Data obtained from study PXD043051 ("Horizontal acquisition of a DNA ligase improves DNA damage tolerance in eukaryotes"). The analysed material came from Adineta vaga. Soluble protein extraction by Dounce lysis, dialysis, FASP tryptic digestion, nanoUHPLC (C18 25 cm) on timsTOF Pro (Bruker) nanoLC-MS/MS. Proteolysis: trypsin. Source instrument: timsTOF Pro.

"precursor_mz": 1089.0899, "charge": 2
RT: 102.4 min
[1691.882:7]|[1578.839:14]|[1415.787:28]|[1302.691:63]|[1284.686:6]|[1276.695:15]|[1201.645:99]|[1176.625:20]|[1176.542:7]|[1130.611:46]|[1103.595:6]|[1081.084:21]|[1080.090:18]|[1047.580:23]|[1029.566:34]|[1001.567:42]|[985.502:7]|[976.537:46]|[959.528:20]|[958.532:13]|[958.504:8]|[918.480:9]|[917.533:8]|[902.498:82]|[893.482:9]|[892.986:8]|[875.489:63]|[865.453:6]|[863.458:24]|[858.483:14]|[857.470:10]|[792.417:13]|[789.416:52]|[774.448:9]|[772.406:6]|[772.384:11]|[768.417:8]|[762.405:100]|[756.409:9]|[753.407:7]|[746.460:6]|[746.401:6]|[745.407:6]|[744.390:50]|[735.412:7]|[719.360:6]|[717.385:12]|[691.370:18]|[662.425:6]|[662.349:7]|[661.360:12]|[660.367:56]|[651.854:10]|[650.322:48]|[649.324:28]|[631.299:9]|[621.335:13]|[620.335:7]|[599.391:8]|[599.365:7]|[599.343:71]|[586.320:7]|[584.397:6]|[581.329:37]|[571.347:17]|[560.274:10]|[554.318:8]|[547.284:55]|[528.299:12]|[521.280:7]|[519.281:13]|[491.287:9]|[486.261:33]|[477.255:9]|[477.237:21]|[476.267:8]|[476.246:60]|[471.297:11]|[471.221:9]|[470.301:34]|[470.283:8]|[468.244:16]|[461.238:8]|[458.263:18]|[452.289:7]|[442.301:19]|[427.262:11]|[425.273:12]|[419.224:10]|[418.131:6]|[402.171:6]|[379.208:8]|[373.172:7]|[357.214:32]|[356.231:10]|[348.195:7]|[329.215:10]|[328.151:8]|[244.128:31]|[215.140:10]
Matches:
1. TAAILEYLTAEVLELAGNASK, 0.99
PTMs: none; Molecular formula: C97H161N23O33; Calculated mass: 2176.1627 Da; Error: +1.2 ppm; Intensity explained: 64%; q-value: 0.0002; Measured neutral mass: 2176.165 Da; Cleavage: one end was not made by the enzyme
Peak labels: 215.140 -> internal-LT, 244.128 -> b3+, 357.214 -> b4+, 419.224 -> y4+, 442.301 -> a5+, 452.289 -> b5-H2O+, 470.301 -> b5+, 476.246 -> y5+, 519.281 -> internal-ILEY, 547.284 -> y6+, 571.347 -> a6+, 581.329 -> b6-H2O+, 599.343 -> b6+, 651.854 -> y13++, 660.367 -> y7+, 744.390 -> b7-H2O+, 762.405 -> b7+, 772.384 -> y8-NH3+, 789.416 -> y8+, 857.470 -> b8-H2O+, 875.489 -> b8+, 902.498 -> y9+, 958.532 -> b9-H2O+, 976.537 -> b9+, 1001.567 -> y10+, 1029.566 -> b10-H2O+, 1047.580 -> b10+, 1080.090 -> prec-H2O++, 1130.611 -> y11+, 1176.625 -> b11+, 1201.645 -> y12+, 1284.686 -> y13-H2O+, 1302.691 -> y13+, 1415.787 -> y14+, 1578.839 -> y15+